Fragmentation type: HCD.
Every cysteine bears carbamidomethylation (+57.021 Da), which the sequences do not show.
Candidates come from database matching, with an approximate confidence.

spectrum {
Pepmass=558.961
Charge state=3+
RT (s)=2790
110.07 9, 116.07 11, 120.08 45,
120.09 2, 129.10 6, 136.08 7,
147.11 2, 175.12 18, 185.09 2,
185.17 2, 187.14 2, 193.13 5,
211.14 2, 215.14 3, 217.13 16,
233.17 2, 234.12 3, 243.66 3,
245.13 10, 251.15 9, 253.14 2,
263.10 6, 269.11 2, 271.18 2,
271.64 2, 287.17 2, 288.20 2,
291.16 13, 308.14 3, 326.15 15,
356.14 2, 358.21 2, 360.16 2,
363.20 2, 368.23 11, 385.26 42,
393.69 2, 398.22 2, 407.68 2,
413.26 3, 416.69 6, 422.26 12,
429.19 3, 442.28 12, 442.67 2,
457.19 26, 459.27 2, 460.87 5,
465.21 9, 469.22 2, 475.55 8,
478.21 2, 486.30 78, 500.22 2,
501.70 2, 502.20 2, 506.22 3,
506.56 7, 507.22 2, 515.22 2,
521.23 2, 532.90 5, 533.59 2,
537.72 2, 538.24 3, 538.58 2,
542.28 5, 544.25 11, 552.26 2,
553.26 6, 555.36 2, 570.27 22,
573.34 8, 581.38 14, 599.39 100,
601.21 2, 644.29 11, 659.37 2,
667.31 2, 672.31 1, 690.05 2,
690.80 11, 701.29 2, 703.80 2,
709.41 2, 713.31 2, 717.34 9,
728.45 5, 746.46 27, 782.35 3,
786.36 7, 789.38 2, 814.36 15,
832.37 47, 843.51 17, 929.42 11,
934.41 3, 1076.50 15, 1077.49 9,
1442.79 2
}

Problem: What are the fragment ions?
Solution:
110.07 → Imm-H
120.08 → Imm-F
175.12 → y1+
187.14 → internal LT-CO
193.13 → y3++
211.14 → internal PL
215.14 → internal LT
217.13 → internal PF-CO
243.66 → y4++
245.13 → internal PF
263.10 → internal FD
269.11 → internal HM
271.18 → y2-NH3+
288.20 → y2+
308.14 → b3-H2O+
326.15 → b3+
356.14 → internal SHM
358.21 → internal PFL
360.16 → internal FDP
368.23 → y3-NH3+
385.26 → y3+
407.68 → b7-H2O++
416.69 → b7++
422.26 → y7++
429.19 → a4+
457.19 → b4+
465.21 → b8++
486.30 → y4+
542.28 → a5+
552.26 → b5-H2O+
570.27 → b5+
581.38 → y5-H2O+
599.39 → y5+
717.34 → b6+
728.45 → y6-H2O+
746.46 → y6+
814.36 → b7-H2O+
832.37 → b7+
843.51 → y7+
929.42 → b8+
1076.50 → b9+

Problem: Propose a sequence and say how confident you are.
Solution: TSHMIFDPFLTPLR, high, 99%

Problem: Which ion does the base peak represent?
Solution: m/z: 599.39 | Ion: y5+ | Description: the last 5 residues (LTPLR), charge 1+